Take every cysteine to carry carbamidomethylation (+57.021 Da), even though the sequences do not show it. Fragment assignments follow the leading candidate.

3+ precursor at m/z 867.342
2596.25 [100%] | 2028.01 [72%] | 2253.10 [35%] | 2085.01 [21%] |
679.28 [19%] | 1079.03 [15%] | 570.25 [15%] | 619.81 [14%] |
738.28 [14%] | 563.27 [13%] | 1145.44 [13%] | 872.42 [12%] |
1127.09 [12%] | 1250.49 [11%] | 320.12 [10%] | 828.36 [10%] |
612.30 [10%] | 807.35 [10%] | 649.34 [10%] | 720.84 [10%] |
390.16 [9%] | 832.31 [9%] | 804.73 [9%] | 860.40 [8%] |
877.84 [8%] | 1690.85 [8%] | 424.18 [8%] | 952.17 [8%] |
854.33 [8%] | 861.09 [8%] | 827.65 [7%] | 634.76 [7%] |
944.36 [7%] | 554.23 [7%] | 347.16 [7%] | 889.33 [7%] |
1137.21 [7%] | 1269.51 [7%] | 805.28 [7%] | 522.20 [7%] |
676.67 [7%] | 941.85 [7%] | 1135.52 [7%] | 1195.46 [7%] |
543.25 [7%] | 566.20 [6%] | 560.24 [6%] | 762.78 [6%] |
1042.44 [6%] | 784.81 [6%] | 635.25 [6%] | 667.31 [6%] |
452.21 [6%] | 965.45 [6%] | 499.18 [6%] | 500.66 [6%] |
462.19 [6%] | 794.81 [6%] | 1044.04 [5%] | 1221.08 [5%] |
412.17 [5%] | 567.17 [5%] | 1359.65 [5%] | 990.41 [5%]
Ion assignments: y10^2 634.76, y20^2 1145.44, y8-17 990.41, y10-18 1250.49, y13-18^2 784.81, y15-17^2 877.84, y16-18^2 941.85
Ranking:
- YFSSNTEGQCGTCTNSQIDDCR (0.60)
Observed mass: 2599.004 Da

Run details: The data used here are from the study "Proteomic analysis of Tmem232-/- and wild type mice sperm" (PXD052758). The material is from Mus musculus. Sample conditions: material: sperm from caudal epididymis; time: 8 weeks old; multiplexed genotypes: Tmem232 knockout and wild type. The digest was prepared with trypsin. Recorded on timsTOF Pro. Fragments with a clear isotope pattern were recalculated as singly charged ions.